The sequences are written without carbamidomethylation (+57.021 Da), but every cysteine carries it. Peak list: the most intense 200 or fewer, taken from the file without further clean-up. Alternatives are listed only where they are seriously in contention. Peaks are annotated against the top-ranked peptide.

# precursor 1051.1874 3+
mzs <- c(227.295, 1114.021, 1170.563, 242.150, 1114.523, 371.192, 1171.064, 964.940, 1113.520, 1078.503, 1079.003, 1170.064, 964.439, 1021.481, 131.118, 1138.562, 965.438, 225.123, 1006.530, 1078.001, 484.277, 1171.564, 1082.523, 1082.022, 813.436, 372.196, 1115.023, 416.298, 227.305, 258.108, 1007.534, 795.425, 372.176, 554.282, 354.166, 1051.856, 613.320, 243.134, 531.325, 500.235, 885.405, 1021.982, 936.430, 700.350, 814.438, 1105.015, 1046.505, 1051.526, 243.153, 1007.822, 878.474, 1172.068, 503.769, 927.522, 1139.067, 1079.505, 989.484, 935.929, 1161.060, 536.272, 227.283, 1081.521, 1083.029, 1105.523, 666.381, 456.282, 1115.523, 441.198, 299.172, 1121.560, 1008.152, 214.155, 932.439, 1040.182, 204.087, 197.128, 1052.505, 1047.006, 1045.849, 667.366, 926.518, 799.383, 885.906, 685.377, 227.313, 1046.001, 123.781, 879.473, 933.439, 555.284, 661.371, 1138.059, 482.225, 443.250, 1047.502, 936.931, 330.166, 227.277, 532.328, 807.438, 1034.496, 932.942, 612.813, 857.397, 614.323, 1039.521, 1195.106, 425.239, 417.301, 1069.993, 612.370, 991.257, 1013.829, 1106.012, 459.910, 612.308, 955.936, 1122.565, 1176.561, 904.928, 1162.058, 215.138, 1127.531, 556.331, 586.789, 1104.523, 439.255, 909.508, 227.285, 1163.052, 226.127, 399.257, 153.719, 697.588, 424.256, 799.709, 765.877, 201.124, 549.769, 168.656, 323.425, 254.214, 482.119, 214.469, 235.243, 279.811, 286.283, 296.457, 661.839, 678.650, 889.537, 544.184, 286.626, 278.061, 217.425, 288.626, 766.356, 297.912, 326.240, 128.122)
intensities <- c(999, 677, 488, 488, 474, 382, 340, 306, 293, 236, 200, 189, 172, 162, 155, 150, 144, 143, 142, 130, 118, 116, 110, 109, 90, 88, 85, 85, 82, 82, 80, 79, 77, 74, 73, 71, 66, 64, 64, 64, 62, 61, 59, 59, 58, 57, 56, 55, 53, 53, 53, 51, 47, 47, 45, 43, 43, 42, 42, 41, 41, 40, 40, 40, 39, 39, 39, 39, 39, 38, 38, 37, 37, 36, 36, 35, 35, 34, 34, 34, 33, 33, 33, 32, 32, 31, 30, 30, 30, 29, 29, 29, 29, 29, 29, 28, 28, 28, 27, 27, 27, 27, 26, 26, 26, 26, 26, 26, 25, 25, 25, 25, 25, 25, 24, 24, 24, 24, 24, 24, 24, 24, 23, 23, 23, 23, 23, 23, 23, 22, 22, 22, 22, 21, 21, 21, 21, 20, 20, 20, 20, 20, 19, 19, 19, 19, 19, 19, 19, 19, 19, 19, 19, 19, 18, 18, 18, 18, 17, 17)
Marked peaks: 416.298 [y3 +RLK], 531.325 [y4 +D], 807.438 [y6 +FE], 878.474 [y7 +A], 1006.530 [y8 +Q], 503.769 [y8(2+)], 1121.560 [y9 +D], 799.383 [y13(2+)], 885.405 [y15(2+) +GD], 935.929 [y16(2+) +T], 964.439 [y17(2+) +G], 1078.001 [y19(2+) +NL], 1113.520 [y20(2+) +A], 1170.064 [y21(2+) +I], 242.150 [b2 +LQ], 371.192 [b3 +E], 484.277 [b4 +L], 613.320 [b5 +E], 700.350 [b6 +S], 813.436 [b7 +L], 926.518 [b8 +I], 1104.523 [y9-17], 932.439 [y17-64(2+)], 1046.001 [y19-64(2+)], 1081.521 [y20-64(2+)], 1105.015 [y20-17(2+)], 1138.059 [y21-64(2+)], 1161.060 [y21-18(2+)], 225.123 [b2-17], 354.166 [b3-17], 795.425 [b7-18], 214.155 [a2], 456.282 [a4], 299.172 [int(IAN)], 330.166 [int(LES)], 372.176 [int(ELE)], 443.250 [int(LESL)], 500.235 [int(QELE)], 226.127 [b2-17 13C], 243.153 [b2 13C], 372.196 [b3 13C], 417.301 [y3 13C], 532.328 [y4 13C], 614.323 [b5 13C], 814.438 [b7 13C], 879.473 [y7 13C], 885.906 [y15(2+) 13C], 932.942 [y17-64(2+) 13C], 933.439 [y17-64(2+) 13C2], 936.430 [y16(2+) 13C], 936.931 [y16(2+) 13C2], 964.940 [y17(2+) 13C], 965.438 [y17(2+) 13C2], 1007.534 [y8 13C], 1046.505 [y19-64(2+) 13C], 1047.006 [y19-64(2+) 13C2], 1047.502 [y19-64(2+) 13C3], 1078.503 [y19(2+) 13C], 1079.003 [y19(2+) 13C2], 1079.505 [y19(2+) 13C3], 1105.523 [y20-17(2+) 13C], 1114.021 [y20(2+) 13C], 1114.523 [y20(2+) 13C2], 1115.023 [y20(2+) 13C3], 1122.565 [y9 13C], 1170.563 [y21(2+) 13C], 1171.064 [y21(2+) 13C2], 1171.564 [y21(2+) 13C3]
Hits:
* LQELESLIANLGTGDEM(+15.99)VTDQAFEDRLK: almost certain
Modifications: oxidation on M17; Formula: C134H219N35O50S; Theoretical neutral mass: 3150.5391 Da; Precursor error: +0.4 ppm; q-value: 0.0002; Source protein: Laminin subunit gamma-1 (LAMC1, P11047); Residues: 1049-1076; Species: Homo sapiens; Residues whose order the peaks leave open: L1-Q2, N10-L11, G14-D15, E16-T19, F23-E24, R26-K28

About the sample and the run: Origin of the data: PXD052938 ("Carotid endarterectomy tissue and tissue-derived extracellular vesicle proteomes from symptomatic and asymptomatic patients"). The sample analysed here came from Homo sapiens. Peptides were produced with trypsin as the protease. Tandem mass spectra were obtained on Orbitrap Exploris 480 by means of HCD fragmentation.